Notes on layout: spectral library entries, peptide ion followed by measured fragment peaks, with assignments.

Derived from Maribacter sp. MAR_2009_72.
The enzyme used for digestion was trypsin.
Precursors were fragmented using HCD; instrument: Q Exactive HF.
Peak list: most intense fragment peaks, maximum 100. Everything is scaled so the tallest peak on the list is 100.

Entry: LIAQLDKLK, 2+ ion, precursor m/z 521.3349
72.081  19%; 74.060  7%;
84.044  10% [immonium Q-NH3]; 84.081  29% [immonium K-NH3];
86.097  100% [immonium L/I]; 87.055  4%;
88.040  13% [immonium D]; 101.071  7% [immonium Q];
101.107  3% [immonium K]; 102.055  6%;
110.071  9%; 120.081  32%;
127.050  4%; 129.102  50% [y1-H2O];
130.065  6%; 130.086  19% [y1-NH3];
136.075  18%; 141.065  3%;
145.097  4%; 147.112  39% [y1];
155.045  3%; 158.092  4%;
168.076  3%; 169.133  4%;
172.071  6%; 173.092  3%;
173.127  4%; 175.086  4%;
175.118  8%; 183.112  6%;
183.149  5%; 185.164  3%;
199.180  71% [a2]; 200.102  11%;
200.138  4%; 201.122  7%;
211.144  4%; 215.138  3%;
217.098  8%; 217.134  4%;
221.127  4%; 227.175  23% [b2];
228.134  6%; 229.093  3%;
230.150  3%; 231.096  3%;
234.123  33%; 240.134  4%;
242.185  4% [y2-H2O]; 245.091  4%;
248.160  9%; 258.143  5%;
260.197  6% [y2]; 261.123  3%;
262.119  8%; 268.128  4%;
276.155  5%; 294.180  18%;
312.188  4%; 313.187  5% [int. IAQ];
314.186  5%; 341.108  3%;
357.249  6%; 364.221  5% [y6-NH3(2+)];
388.289  7% [y3]; 408.255  9% [y7(2+)];
426.270  4% [b4]; 434.723  4%;
436.264  5%; 444.280  12%;
458.298  21%; 464.793  5% [y8(2+)];
470.291  3%; 475.766  4%;
485.247  3%; 493.284  5%;
503.319  4% [y4]; 504.277  6%;
511.759  4%; 512.789  4%;
513.281  5%; 514.953  7%;
515.287  5%; 559.824  4%;
562.267  3%; 572.375  5%;
603.341  7%; 616.404  11% [y5];
638.859  7%; 639.353  5%;
669.400  7%; 678.380  8%;
685.465  8%; 705.374  4%;
744.454  6% [y6]; 779.425  16%;
810.389  4%; 815.496  39% [y7];
868.440  3%; 871.514  5%
Confidence: very high

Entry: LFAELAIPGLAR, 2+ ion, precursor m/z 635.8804
101.071  5%; 102.055  8% [immonium E];
104.053  3%; 110.072  11%;
115.086  3%; 120.081  57% [immonium F];
129.102  20%; 130.050  4%;
130.086  5%; 136.076  19%;
143.118  3% [int. GL-CO]; 147.076  14%;
147.113  9%; 157.097  4%;
157.134  5% [int. LA-CO]; 159.092  5%;
171.112  3% [int. GL]; 173.092  4% [int. AE-CO];
173.129  5%; 175.119  16% [y1];
183.113  4%; 185.092  6%;
185.129  8% [int. LA]; 185.165  7%;
199.181  5%; 200.139  16%;
201.087  14% [int. AE]; 201.122  11%;
211.106  3%; 213.160  5%;
215.139  4% [int. EL-CO]; 219.113  11% [int. FA];
226.120  3%; 227.103  4%;
227.176  3%; 228.134  10%;
229.117  3%; 233.165  64% [a2];
235.108  3%; 240.135  3%;
243.134  6% [int. EL]; 244.129  59%;
246.155  3% [y2]; 249.159  4%;
260.198  3%; 261.160  57% [b2];
263.101  4%; 277.154  3%;
287.175  4%; 297.155  4%;
298.212  3% [int. LAI]; 302.097  8%;
304.082  3%; 306.159  6%;
314.171  16% [int. AEL]; 315.169  5%;
331.161  11%; 332.169  3%;
332.199  19% [b3]; 339.205  3% [int. AIPG];
348.156  10% [int. FAE]; 356.219  3%;
385.211  12% [int. AELA]; 400.259  3%;
401.168  3%; 403.231  3%;
416.265  4% [y4]; 427.250  4%;
433.244  6% [a4]; 453.280  4%;
461.238  17% [b4]; 467.189  2%;
487.251  5%; 496.291  8% [y5-NH3];
498.290  6%; 504.280  4%;
513.314  100% [y5]; 521.305  3%;
529.300  3%; 531.292  3%;
532.274  11%; 546.325  4% [a5];
574.322  4% [b5]; 600.330  5%;
610.292  3%; 617.359  5%;
626.398  44% [y6]; 644.371  6%;
645.362  10% [b6]; 697.435  85% [y7];
747.463  2%; 757.453  9%;
798.419  3%; 810.519  51% [y8];
870.539  8%; 921.553  3% [y9-H2O];
939.561  31% [y9]; 952.486  4%;
969.607  4%; 1010.598  62% [y10]
Confidence: very high

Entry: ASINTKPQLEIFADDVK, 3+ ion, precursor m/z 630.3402
130.087  9% [y1-NH3]; 131.081  16% [a2];
136.076  13%; 141.624  4%;
143.081  6%; 147.113  20% [y1];
159.077  21% [b2]; 159.090  4%;
173.128  34% [int. SI-CO]; 175.090  4%;
175.119  18%; 183.113  6% [int. SI-H2O];
186.123  6%; 188.104  8% [int. NT-CO];
196.108  5%; 201.123  14% [int. SI];
207.113  7%; 212.139  8% [int. TK-H2O];
214.119  4%; 215.140  6% [int. LE-CO];
216.097  15% [int. NT]; 219.113  5% [int. FA];
226.118  16% [int. PQ]; 228.134  15% [int. IN];
230.078  5%; 230.151  17% [int. TK];
242.150  5% [int. QL]; 243.135  5% [int. LE];
244.094  4%; 246.181  43% [y2];
254.150  22% [b3-H2O]; 274.188  6%;
302.099  7% [int. ADD]; 304.091  6%;
326.182  10% [int. NTK-H2O]; 327.167  9%;
329.179  5%; 339.204  4% [int. PQL];
343.161  5%; 344.194  10% [int. NTK];
361.210  12% [y3]; 402.245  14%;
449.166  12% [int. FADD]; 458.309  10%;
467.300  5% [int. KPQL]; 468.243  10% [int. PQLE];
476.233  13% [y4]; 487.247  5% [b5];
500.255  7%; 512.300  6%;
517.272  31%; 547.274  26% [y5];
557.376  12%; 581.328  8% [int. PQLEI];
596.342  6%; 609.346  11%;
610.365  5%; 637.837  15% [y11(2+)];
670.459  13%; 682.386  5%;
694.339  57% [y6]; 701.882  12% [y12(2+)];
708.403  10%; 745.386  22%;
752.404  8% [y13(2+)]; 799.500  7%;
800.427  6% [y14-H2O(2+)]; 800.917  14% [y14-NH3(2+)];
806.327  4%; 807.424  36% [y7];
809.426  44% [y14(2+)]; 811.435  6%;
828.352  14%; 833.486  21%;
842.404  7%; 848.378  5%;
857.465  4%; 859.426  56%;
865.965  12% [y15(2+)]; 899.398  16%;
901.406  9%; 906.489  4%;
913.546  19%; 914.470  4%;
918.460  5% [y8-H2O]; 919.415  30%;
924.507  7%; 936.467  23% [y8];
972.503  7%; 1012.493  5%;
1029.490  11%; 1049.552  16% [y9];
1082.573  8% [b10]; 1118.577  5%;
1128.608  5%; 1160.577  5% [y10-NH3];
1256.660  6% [y11-H2O]; 1257.642  7% [y11-NH3];
1274.662  100% [y11]; 1373.675  6%
Confidence: very high